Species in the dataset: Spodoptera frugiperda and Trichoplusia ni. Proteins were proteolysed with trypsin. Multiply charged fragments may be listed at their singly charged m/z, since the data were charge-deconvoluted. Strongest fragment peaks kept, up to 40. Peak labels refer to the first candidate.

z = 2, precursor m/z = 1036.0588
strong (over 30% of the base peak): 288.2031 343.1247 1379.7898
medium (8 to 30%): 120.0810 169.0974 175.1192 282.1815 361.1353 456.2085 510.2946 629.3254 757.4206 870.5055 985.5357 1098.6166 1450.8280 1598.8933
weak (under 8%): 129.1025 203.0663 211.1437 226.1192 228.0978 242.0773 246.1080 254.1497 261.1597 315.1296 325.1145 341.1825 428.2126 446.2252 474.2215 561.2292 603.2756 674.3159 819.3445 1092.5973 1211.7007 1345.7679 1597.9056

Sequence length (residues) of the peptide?
19 residues long.

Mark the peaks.
175.1192 -> y1 +R, 288.2031 -> y2 +L, 629.3254 -> y5 +PED, 757.4206 -> y6 +K, 870.5055 -> y7 +I, 985.5357 -> y8 +D, 1098.6166 -> y9 +L, 1211.7007 -> y10 +I, 1379.7898 -> y12 +PA, 1450.8280 -> y13 +A, 1597.9056 -> y14 +F, 203.0663 -> b2 +DS, 361.1353 -> b4 +GT, 474.2215 -> b5 +I, 242.0773 -> b3-H2O, 343.1247 -> b4-H2O, 456.2085 -> b5-H2O, 603.2756 -> b6-H2O, 674.3159 -> b7-H2O, 446.2252 -> a5, 169.0974 -> internal AP, 228.0978 -> internal SGT-H2O, 246.1080 -> internal SGT, 261.1597 -> internal IF, 282.1815 -> internal PAI, 510.2946 -> internal PAILD, 120.0810 -> Imm-F

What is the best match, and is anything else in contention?
DSGTIFAPAILDIKPEDLR
Probability: 99%

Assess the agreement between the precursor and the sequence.
The calculated m/z comes out at 1036.0571, for an error of +1.6 ppm.